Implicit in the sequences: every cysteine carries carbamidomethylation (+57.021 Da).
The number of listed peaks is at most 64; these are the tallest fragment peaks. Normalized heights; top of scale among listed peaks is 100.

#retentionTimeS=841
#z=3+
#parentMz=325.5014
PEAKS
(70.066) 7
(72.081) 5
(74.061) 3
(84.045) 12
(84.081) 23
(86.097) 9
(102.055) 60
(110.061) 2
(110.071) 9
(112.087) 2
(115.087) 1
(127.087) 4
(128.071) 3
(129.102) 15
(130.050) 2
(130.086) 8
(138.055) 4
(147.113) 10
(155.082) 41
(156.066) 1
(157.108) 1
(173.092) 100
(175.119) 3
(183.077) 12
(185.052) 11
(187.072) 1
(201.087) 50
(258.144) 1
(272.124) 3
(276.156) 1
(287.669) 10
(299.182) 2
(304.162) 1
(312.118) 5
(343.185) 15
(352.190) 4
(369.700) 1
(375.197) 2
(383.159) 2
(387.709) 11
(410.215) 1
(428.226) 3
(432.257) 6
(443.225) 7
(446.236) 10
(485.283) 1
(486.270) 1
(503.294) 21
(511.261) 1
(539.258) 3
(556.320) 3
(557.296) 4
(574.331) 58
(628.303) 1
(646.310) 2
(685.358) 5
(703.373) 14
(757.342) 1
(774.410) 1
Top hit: AEAEAAREK - 0.99
PTMs: none; Intensity explained: 77%; Bond coverage: 7 of 8; Protein: Plectin (PLEC, Q15149); Order not fixed by the main ion series: A1-E2
Peak labels: 173.092 [a2], 102.055 [immonium E], 574.331 [y5], 201.087 [b2], 84.081 [immonium K-NH3], 503.294 [y4], 343.185 [y6-H2O^2], 129.102 [y1-H2O], 703.373 [y6], 183.077 [b2-H2O], 84.045 [immonium E-H2O], 387.709 [y7^2], 147.113 [y1], 287.669 [y5^2], 130.086 [y1-NH3], 443.225 [y8-H2O^2], 432.257 [y3], 685.358 [y6-H2O], 352.190 [y6^2], 556.320 [y5-H2O], 428.226 [internal EAAR], 272.124 [b3], 74.061 [y1^2], 112.087 [immonium R-NH3], 299.182 [internal AAR], 383.159 [b4-H2O], 486.270 [y4-NH3], 276.156 [y2], 258.144 [y2-H2O], 485.283 [y4-H2O], 774.410 [y7]

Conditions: The sample was taken from Homo sapiens. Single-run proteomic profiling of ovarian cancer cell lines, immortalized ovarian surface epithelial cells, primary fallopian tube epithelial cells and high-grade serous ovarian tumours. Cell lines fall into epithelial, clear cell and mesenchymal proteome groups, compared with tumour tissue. Sample conditions: material: high-grade serous ovarian tumour tissue; clinical group: high-grade serous ovarian cancer. Cleaved with trypsin. Fragmented using HCD.